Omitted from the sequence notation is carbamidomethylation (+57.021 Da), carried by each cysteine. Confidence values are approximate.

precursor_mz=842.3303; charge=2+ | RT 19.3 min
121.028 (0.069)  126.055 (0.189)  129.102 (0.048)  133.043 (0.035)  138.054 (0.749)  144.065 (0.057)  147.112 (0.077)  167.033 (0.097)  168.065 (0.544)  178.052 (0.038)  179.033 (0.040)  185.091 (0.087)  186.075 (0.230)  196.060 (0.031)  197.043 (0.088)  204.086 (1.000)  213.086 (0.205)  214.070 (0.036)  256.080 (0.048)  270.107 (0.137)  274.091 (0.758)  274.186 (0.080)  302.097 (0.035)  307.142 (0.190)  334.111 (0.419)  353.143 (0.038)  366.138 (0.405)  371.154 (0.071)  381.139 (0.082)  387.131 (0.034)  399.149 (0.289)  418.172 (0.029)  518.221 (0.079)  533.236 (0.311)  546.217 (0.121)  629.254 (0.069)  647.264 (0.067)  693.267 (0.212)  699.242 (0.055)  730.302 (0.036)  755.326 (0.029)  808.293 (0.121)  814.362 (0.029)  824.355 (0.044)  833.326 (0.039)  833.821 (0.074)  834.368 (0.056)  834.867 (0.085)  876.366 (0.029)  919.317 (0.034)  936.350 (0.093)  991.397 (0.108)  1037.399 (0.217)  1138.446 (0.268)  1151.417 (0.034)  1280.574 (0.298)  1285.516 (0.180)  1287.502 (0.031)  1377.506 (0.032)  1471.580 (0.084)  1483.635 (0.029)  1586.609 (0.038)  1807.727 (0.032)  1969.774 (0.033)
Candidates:
1. PDGEFTTQDCPECK 99%
Mods: only the fixed ones
Formula: C68H102N18O28S2
Monoisotopic mass: 1682.6552 Da
Precursor error: -5.5 ppm
Share of listed intensity explained: 38%
Bonds covered: 12 of 13
Protein's organism: Equus caballus
Specificity: one end was not made by the enzyme
Peak labels:
129.102,y(1)-18
133.043,immonium C(cam)
147.112,y(1)
185.091,a(2)
213.086,b(2)
270.107,b(3)
302.097,internal DGE
307.142,y(2)
371.154,a(4)
381.139,b(4)-18
387.131,internal CPE
399.149,b(4)
418.172,y(3)-18
518.221,a(5)
533.236,y(4)
546.217,b(5)
629.254,b(6)-18
647.264,b(6)
693.267,y(5)
730.302,b(7)-18
808.293,y(6)
833.326,p-18(2+)
833.821,p-17(2+)
876.366,b(8)
919.317,y(7)-17
936.350,y(7)
991.397,b(9)
1037.399,y(8)
1138.446,y(9)
1151.417,b(10)
1285.516,y(10)
1471.580,y(12)
1586.609,y(13)

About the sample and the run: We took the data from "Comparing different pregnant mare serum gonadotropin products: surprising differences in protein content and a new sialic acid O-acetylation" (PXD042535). Sample: Equus caballus. The sample: material: pregnant mare serum gonadotropin product; product: company A. Proteolysis: trypsin. The spectra were recorded on Q Exactive.